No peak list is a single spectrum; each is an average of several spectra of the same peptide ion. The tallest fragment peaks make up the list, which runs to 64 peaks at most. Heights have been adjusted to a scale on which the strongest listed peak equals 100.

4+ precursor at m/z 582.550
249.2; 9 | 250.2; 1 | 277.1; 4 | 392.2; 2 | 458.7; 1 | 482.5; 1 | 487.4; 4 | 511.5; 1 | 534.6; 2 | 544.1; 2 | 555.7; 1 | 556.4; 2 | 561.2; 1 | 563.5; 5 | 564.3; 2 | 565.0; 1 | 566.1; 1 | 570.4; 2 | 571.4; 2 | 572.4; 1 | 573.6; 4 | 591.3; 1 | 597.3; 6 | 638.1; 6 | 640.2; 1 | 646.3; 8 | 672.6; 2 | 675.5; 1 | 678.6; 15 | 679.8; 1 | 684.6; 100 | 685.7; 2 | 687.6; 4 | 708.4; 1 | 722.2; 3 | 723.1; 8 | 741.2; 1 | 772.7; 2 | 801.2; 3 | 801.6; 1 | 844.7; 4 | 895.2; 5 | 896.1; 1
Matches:
  YIDFTSGVAVTSLGHAHPEVAR (0.99)
Modifications: none; Intensity explained: 75%; Bond coverage: 11 of 21; Order not shown by the fragments: G7-V8, T11-L13, G14-H17, P18-R22
Marked peaks: 249.2 = a2, 277.1 = b2, 487.4 = y9^2, 563.5 = y17^3, 571.4 = y5, 597.3 = y18^3, 638.1 = y12^2, 646.3 = y19^3, 684.6 = y20^3, 687.6 = y13^2, 722.2 = y21^3, 723.1 = y14^2, 801.2 = y16^2, 844.7 = y17^2, 895.2 = y18^2

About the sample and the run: The origin of the sample is Schizosaccharomyces pombe. Fragmentation by CID. Low-resolution MS/MS; allow 0.5 m/z on fragment masses.